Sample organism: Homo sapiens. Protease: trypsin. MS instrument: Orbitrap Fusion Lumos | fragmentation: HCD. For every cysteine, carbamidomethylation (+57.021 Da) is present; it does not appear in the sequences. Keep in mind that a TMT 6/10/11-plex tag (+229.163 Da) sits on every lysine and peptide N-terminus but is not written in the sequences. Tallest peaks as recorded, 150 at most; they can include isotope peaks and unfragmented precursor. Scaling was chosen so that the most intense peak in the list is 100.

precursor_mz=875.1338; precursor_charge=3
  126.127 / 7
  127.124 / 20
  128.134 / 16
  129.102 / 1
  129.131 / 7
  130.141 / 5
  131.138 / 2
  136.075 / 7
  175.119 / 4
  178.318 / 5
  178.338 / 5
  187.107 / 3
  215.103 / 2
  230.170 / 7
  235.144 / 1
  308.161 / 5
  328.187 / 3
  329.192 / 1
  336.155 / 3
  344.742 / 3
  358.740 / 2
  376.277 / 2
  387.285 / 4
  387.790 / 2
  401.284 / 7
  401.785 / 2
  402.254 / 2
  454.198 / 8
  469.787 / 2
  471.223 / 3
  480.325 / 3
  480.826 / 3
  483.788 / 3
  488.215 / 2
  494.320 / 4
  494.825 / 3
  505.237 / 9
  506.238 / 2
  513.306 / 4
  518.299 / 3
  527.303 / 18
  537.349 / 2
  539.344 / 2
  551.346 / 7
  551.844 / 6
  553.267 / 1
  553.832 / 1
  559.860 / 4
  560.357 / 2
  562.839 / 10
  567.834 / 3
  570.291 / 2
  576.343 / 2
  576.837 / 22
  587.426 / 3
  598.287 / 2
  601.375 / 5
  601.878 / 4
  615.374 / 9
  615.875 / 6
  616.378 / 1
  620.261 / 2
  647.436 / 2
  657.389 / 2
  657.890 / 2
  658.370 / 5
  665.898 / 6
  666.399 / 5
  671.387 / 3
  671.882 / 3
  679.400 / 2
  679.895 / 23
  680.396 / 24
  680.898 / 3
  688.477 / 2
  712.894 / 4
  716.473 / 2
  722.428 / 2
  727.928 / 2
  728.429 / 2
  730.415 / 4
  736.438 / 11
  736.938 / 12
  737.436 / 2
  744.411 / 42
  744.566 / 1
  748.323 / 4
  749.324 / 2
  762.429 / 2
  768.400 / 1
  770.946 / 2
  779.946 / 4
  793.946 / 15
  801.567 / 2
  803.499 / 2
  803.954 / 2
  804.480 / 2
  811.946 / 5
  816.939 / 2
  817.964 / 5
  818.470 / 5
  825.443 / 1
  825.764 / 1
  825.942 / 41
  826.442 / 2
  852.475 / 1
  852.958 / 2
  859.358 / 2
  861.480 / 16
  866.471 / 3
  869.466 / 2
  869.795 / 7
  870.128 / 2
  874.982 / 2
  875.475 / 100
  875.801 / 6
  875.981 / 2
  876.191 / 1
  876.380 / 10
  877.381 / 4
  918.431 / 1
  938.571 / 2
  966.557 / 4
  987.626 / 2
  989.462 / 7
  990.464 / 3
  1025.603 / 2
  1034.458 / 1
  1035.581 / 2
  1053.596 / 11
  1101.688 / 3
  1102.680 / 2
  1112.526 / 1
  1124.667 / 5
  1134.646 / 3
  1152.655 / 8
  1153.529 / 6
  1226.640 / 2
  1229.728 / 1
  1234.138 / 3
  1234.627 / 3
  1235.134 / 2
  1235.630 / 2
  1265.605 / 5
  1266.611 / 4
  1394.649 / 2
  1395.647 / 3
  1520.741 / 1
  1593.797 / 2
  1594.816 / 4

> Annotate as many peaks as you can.
ion	m/z
b7++ iso1	680.396
b7++	679.895
reporter ion	127.124
reporter ion	128.134
b8++ iso1	736.938
b8++	736.438
b6++	615.374
y4+	505.237
whole tag	230.170
y8+	989.462
reporter ion	126.127
reporter ion	129.131
b3++	401.284
b5++	551.346
imm(Y)	136.075
b6++ iso1	615.875
b5++ iso1	551.844
b9++	817.964
b9++ iso1	818.470
y10+	1265.605
reporter ion	130.141
y1+	175.119
y10+ iso1	1266.611
y6+	748.323
b4++	494.320
y8+ iso1	990.464
b2++	344.742
b1+	587.426
b7++ iso2	680.898
y11+ iso1	1395.647
b7-NH3++	671.387
int LYIQ	518.299
b4++ iso1	494.825
b5+	1101.688
y11+	1394.649
b3++ iso1	401.785
b2+	688.477
b8++ iso2	737.436
b4+	987.626
y4+ iso1	506.238
y6+ iso1	749.324
y7-NH3+	859.358
precursor-NH3+++	869.466
b8-NH3++	727.928
y5+	620.261
b3+	801.567
reporter ion	131.138
b8-NH3++ iso1	728.429
y4-NH3+	488.215
b6+	1229.728
b6++ iso2	616.378

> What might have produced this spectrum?
KTLWNQELYIQQDNSER (secure, 99%)

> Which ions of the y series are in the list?
y1, y4, y5, y6, y8, y10 and y11.

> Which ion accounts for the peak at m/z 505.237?
You are looking at y4+ at m/z 505.237, which corresponds to the last 4 residues (NSER), charge 1+.